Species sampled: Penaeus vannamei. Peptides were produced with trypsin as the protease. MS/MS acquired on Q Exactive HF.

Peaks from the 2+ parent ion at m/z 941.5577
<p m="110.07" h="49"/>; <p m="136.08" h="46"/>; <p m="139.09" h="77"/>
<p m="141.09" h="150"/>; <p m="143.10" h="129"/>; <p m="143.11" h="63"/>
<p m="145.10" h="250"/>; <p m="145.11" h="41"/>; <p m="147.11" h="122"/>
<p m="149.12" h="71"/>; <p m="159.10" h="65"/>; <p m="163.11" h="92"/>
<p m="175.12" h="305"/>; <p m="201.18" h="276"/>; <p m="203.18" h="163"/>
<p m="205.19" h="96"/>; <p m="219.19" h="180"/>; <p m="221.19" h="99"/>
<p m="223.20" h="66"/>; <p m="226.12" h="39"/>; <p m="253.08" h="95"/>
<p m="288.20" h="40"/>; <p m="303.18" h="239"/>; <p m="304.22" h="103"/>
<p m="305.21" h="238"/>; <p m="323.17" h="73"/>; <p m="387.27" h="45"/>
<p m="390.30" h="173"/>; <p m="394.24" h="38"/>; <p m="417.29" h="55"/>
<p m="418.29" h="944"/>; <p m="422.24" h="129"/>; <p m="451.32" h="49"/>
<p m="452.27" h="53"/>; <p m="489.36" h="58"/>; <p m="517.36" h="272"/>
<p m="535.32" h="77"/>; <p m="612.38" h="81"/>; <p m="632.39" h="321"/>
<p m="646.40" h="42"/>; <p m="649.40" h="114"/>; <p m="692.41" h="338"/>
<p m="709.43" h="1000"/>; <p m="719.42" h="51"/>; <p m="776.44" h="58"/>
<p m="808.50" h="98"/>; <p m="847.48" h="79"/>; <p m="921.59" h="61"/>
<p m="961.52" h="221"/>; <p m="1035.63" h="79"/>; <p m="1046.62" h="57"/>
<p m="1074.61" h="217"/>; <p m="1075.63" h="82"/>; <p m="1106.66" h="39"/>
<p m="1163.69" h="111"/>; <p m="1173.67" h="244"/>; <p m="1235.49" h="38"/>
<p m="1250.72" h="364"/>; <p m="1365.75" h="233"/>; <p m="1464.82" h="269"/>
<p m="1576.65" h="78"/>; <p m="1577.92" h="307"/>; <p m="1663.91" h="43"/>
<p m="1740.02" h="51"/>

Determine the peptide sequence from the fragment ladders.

Precursor m/z = 941.5577, charge = 2+, neutral mass = 1881.101 Da.

For the y series, read from the C-terminus and start from water plus a proton (19.018):
y1 175.12: +156.10 = R
y2 288.20: +113.08 = L/I
y3 387.27: +99.07 = V
y5 612.38: +225.11 = a gap (could be P + Q, in either order)
y6 709.43: +97.05 = P
y7 808.50: +99.07 = V
y8 921.59: +113.09 = L/I
y9 1035.63: +114.04 = N
y10 1106.66: +71.03 = A
y11 1163.69: +57.03 = G
y12 1250.72: +87.03 = S
y13 1365.75: +115.03 = D
y14 1464.82: +99.07 = V
Mass difference, last y ion to MH+: 417.29 = L/I with the terminal +304.21

Stepping through the b ions from the N-terminus, beginning from a proton (1.007):
b1 418.29: +417.28 = L/I with the terminal +304.21
b2 517.36: +99.07 = V
b3 632.39: +115.03 = D
b4 719.42: +87.03 = S
b5 776.44: +57.02 = G
b6 847.48: +71.04 = A
b7 961.52: +114.04 = N
b8 1074.61: +113.09 = L/I
b9 1173.67: +99.06 = V

Combined: [iTRAQ8plex]-LVDSGANLVP[225.11 Da]VLR. These steps give only the mass of each gap. L stands for leucine or isoleucine, which have the same mass.

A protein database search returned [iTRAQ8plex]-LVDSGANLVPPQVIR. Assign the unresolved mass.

Gap 225.11 -> PQ (225.111)
The peptide's calculated mass is 1881.099 Da.

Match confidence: confident
Marked peaks:
709.43  y6
418.29  b1
1250.72  y12
692.41  y6-NH3
632.39  b3
175.12  y1
517.36  b2
1464.82  y14
1173.67  b9
1365.75  y13
961.52  b7
1074.61  b8
390.30  a1
422.24  VPPQ internal
1163.69  y11
808.50  y7
612.38  y5
847.48  b6
1035.63  y9
535.32  PPQVI internal
323.17  PPQ internal
921.59  y8
489.36  a2
776.44  b5
1046.62  a8
719.42  b4
387.27  y3
288.20  y2
226.12  PQ internal
1106.66  y10